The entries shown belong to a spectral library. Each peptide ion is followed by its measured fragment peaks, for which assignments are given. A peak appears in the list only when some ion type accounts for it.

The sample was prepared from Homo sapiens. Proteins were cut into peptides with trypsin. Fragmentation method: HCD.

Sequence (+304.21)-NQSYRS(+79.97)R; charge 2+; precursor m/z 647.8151
136.075:25 <immonium Y>
175.119:63 <y1>
244.140:55 <y2-98>
419.256:27 <b1>
477.259:25 <b5^2>
511.770:26 <b6-98^2>
547.314:20 <b2>
598.825:999 <parent-98^2>
634.347:19 <b3>
639.301:20 <parent-17^2>
953.511:27 <b5>
Est. probability: 98%

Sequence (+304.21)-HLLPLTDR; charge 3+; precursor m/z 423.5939
158.092:57 <y1-17>
175.119:283 <y1>
183.149:172 <int LP-28>
211.144:85 <int LP>
217.081:24 <int TD>
221.640:225 <b1^2>
273.119:47 <y2-17>
278.182:72 <b2^2>
290.146:24 <y2>
301.168:104 <y5^2>
305.214:117 <tag ion>
312.191:27 <int PLT>
334.724:15 <b3^2>
374.166:54 <y3-17>
391.193:138 <y3>
414.277:240 <a1>
427.218:26 <int PLTD>
442.272:999 <b1>
487.249:22 <y4-17>
504.276:170 <y4>
527.361:43 <a2>
555.356:236 <b2>
583.318:28 <y5-18>
584.301:66 <y5-17>
601.328:736 <y5>
668.440:40 <b3>
714.412:68 <y6>
827.496:17 <y7>
Est. probability: 99%

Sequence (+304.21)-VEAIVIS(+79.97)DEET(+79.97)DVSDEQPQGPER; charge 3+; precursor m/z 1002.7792
175.119:210 <y1>
226.118:108 <int QP>
227.102:66 <int PE>
305.214:125 <tag ion>
376.287:61 <a1>
401.213:108 <y3>
404.282:178 <b1>
441.208:66 <y4-17>
458.234:284 <y4>
533.324:304 <b2>
576.366:64 <a3>
604.361:685 <b3>
666.315:74 <y6-17>
683.345:999 <y6>
689.449:114 <a4>
717.444:794 <b4>
811.403:147 <y7>
816.512:608 <b5>
929.597:122 <b6>
940.443:152 <y8>
1055.472:109 <y9>
1113.645:64 <b8-98>
1142.504:401 <y10>
1143.507:412 <y10 iso1>
1241.571:94 <y11>
Est. probability: 99%

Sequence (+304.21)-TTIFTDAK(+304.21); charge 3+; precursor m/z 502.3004
120.080:999 <immonium F>
189.087:39 <int TD-28>
199.071:17 <int TD-18>
217.082:60 <int TD>
221.128:28 <int FT-28>
231.112:52 <int FT-18>
249.123:26 <int FT>
305.213:54 <tag ion>
406.261:132 <b1>
434.248:17 <y5-18^2>
451.318:313 <y1>
479.314:40 <a2>
489.298:142 <b2-18>
507.308:466 <b2>
522.355:267 <y2>
592.397:153 <a3>
602.382:83 <b3-18>
620.392:484 <b3>
637.382:191 <y3>
720.419:19 <y4-18>
738.430:100 <y4>
739.468:24 <a4>
767.460:106 <b4>
Est. probability: 99%